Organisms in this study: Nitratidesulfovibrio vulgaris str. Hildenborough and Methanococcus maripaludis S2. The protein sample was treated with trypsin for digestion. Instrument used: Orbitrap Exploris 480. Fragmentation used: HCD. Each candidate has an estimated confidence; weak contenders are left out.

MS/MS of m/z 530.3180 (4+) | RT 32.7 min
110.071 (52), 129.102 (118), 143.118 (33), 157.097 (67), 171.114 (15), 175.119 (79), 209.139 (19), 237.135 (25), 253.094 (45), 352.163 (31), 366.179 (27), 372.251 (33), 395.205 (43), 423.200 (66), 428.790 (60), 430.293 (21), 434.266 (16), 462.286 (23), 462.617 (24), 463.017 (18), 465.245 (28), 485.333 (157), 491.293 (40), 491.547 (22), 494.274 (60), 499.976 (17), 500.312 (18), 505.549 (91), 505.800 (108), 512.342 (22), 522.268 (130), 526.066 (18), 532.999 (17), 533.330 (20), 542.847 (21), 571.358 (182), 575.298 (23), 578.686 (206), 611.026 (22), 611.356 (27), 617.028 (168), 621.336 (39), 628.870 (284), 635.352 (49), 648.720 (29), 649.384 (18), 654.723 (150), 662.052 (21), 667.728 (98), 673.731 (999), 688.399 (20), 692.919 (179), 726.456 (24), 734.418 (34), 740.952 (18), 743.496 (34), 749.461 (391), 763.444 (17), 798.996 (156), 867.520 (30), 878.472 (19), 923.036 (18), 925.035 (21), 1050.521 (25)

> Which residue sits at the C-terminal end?
That is arginine (R).

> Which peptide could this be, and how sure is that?
VGLDHVLKDGDILTIVVRR
Assignment confidence: very high
Could also be: n/a

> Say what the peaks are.
110.071	imm(H)
129.102	a2
143.118	internal GL-CO
157.097	b2
171.114	internal GL
175.119	y1
209.139	internal HV-CO
237.135	internal HV
253.094	internal DH
352.163	internal DHV
366.179	internal LDH
372.251	y6++
423.200	internal GLDH
428.790	y7++
430.293	y3
462.286	y12+++
462.617	y12+++ iso1
465.245	internal LDHV
485.333	y8++
491.293	y17++++
491.547	y17++++ iso1
494.274	a5
499.976	y13+++
500.312	y13+++ iso1
505.549	y18++++
505.800	y18++++ iso1
522.268	b5
532.999	y14+++
533.330	y14+++ iso1
542.847	y9++
571.358	y10++
575.298	b11++
578.686	y15+++
617.028	y16+++
621.336	b6
628.870	y11++
648.720	b18+++
654.723	y17+++
673.731	y18+++
692.919	y12++
734.418	b7
740.952	y13-NH3++
743.496	y6
749.461	y13++
798.996	y14++
867.520	y15++
925.035	y16++